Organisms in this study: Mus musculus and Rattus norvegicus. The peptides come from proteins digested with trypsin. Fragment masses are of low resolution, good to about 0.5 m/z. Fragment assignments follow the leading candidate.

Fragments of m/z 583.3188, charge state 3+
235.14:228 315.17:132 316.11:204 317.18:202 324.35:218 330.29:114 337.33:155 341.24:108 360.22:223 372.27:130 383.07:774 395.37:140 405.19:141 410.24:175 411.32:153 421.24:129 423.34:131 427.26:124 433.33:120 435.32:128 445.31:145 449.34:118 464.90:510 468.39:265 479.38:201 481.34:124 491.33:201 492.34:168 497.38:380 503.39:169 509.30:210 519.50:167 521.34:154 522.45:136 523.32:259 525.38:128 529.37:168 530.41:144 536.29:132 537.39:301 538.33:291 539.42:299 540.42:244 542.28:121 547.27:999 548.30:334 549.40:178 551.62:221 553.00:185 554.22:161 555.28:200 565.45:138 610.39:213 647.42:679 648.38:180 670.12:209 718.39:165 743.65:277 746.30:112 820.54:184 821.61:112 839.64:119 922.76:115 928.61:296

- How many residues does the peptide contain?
  It has 15 residues.

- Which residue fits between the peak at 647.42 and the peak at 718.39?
  The residue matching the gap of 70.97 is alanine (A), residue mass 71.04.

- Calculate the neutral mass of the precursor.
  Result 1746.935 Da; calc: (m/z − 1.00728) × 3.

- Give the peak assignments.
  {"y3": 421.24, "y5": 647.42, "y6": 718.39, "y8": 928.61, "y8 2+": 464.90, "y9 2+": 521.34, "y12 2+": 670.12, "y13 2+": 743.65, "b3": 410.24, "b4": 497.38, "b5": 610.39, "b7": 820.54, "b10 2+": 551.62, "a2": 235.14, "y5 M+1": 648.38, "b7 M+1": 821.61}

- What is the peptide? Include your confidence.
  1. DFFSLPLPLAPEFVR, probability 99%

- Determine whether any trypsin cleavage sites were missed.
  None were missed.

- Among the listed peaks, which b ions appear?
  b3, b4, b5, b7 and b10.